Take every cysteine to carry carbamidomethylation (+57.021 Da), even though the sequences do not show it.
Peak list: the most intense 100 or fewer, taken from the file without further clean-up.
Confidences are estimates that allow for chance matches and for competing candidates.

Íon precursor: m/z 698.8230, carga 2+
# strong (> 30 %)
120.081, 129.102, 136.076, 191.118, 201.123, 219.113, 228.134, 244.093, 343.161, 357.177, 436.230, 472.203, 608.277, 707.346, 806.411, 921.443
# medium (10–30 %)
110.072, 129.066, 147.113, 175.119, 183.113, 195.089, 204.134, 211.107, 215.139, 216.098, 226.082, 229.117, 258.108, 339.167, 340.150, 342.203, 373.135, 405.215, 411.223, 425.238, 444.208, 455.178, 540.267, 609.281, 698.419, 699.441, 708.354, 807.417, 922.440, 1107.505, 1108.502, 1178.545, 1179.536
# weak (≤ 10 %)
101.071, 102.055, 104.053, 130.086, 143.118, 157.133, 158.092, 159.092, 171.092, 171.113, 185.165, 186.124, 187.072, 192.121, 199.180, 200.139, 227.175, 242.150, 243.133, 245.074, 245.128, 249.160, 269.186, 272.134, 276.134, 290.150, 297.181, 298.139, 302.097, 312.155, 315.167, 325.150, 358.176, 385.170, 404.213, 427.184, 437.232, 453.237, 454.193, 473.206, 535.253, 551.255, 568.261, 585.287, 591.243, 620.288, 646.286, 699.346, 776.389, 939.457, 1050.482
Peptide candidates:
* AFAGEDVVGDFNR | 90%
Theoretical neutral mass: 1395.6419 Da | Backbone bonds with an ion: 10 of 12 | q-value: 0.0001
Assigned peaks:
102.055 → imm E
120.081 → imm F
158.092 → y1-NH3+
175.119 → y1+
191.118 → a2+
192.121 → a2+ M+1
219.113 → b2+
258.108 → AGE internal
276.134 → FAG internal
290.150 → b3+
302.097 → GED internal
373.135 → AGED internal
436.230 → y3+
437.232 → y3+ M+1
551.255 → y4+
591.243 → b6+
608.277 → y5+
609.281 → y5+ M+1
707.346 → y6+
708.354 → y6+ M+1
806.411 → y7+
807.417 → y7+ M+1
921.443 → y8+
922.440 → y8+ M+1
1050.482 → y9+
1107.505 → y10+
1108.502 → y10+ M+1
1178.545 → y11+

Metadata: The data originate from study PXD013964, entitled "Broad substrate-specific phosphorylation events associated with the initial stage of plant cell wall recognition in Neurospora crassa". Sampled organism(s): Neurospora crassa. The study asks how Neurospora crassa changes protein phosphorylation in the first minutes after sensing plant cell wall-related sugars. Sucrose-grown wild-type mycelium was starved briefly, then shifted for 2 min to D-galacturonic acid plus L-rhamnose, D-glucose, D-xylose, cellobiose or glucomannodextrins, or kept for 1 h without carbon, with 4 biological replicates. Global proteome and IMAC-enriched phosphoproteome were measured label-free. Sample details: strain: FGSC 2489; genotype: wild type; medium: Vogel's salts, pre-grown on 2% sucrose; treatment: glucomannodextrins; dose: 2 mM; time: 2 minute. Proteins were proteolysed with trypsin. Acquisition was done on Q Exactive.